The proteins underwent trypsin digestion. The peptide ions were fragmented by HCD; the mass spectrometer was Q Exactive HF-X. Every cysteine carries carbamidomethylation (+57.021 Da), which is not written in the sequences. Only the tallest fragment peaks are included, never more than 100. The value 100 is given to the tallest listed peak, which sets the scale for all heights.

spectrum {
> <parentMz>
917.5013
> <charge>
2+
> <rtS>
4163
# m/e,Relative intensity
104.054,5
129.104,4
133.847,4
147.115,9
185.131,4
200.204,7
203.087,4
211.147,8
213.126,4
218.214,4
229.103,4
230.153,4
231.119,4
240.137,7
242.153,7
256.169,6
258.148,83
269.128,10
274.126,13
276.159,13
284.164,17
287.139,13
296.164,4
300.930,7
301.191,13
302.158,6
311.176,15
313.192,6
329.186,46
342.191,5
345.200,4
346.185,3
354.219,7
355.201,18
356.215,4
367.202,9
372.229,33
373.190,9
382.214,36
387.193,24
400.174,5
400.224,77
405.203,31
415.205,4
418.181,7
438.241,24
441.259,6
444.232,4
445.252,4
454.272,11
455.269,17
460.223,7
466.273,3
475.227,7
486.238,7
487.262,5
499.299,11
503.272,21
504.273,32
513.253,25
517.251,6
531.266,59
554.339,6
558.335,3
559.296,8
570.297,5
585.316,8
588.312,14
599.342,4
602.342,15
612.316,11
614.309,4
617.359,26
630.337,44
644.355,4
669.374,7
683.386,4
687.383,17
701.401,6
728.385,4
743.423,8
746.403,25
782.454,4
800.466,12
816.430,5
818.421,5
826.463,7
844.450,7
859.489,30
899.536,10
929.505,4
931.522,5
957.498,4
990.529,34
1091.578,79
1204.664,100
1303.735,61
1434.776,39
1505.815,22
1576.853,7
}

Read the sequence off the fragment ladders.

A neutral mass of 1832.988 Da follows from the precursor at m/z 917.5013 with charge 2+.

For the y series, read from the C-terminus and start from water plus a proton (19.018):
y1 147.115: +128.097 = K
y2 276.159: +129.044 = E
y3 405.203: +129.044 = E
y4 504.273: +99.070 = V
y5 617.359: +113.086 = L/I
y6 746.403: +129.044 = E
y7 859.489: +113.086 = L/I
y ion 1303.735: +444.246 = an unassigned stretch
y ion 1434.776: +131.041 = M
y ion 1505.815: +71.039 = A
y ion 1576.853: +71.038 = A
From the last y ion to the whole peptide (MH+): 257.14 = a gap that fits E + K, or R + T (order open)

Series: b; read from: N-terminus; start: a proton (1.007):
b ion 258.148: +257.141 = a gap that fits E + K, or R + T (order open)
b ion 329.186: +71.038 = A
b ion 400.224: +71.038 = A
b ion 531.266: +131.042 = M
b ion 644.355: +113.089 = L/I

The complement of y 859.489 lies 331.16 from b 644.355: an unassigned stretch

Sequence with mass gaps: [257.141]AAML[331.16]LELVEEK. Each L may be isoleucine.

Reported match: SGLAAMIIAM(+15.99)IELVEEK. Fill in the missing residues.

SGL accounts for the 257.141 gap (calc. 257.138).
IAM(+15.99) accounts for the 331.16 gap (calc. 331.157).
Its calculated mass is 1832.963 Da, and the precursor gives 1832.988.

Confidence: confident
Annotation:
147.115,y1
276.159,y2
405.203,y3
504.273,y4
617.359,y5
746.403,y6
859.489,y7
1303.735,y11
1434.776,y12
1505.815,y13
1576.853,y14
258.148,b3
329.186,b4
400.224,b5
531.266,b6
644.355,b7
129.104,y1-18
387.193,y3-18
599.342,y5-18
728.385,y6-18
240.137,b3-18
311.176,b4-18
382.214,b5-18
513.253,b6-18
957.498,b10-18
230.153,a3
301.191,a4
372.229,a5
503.272,a6
185.131,int. LA
203.087,int. AM
242.153,int. GLA
256.169,int. LAA
274.126,int. AAM
313.192,int. GLAA
445.252,int. IIAM(+15.99)
104.054,immonium M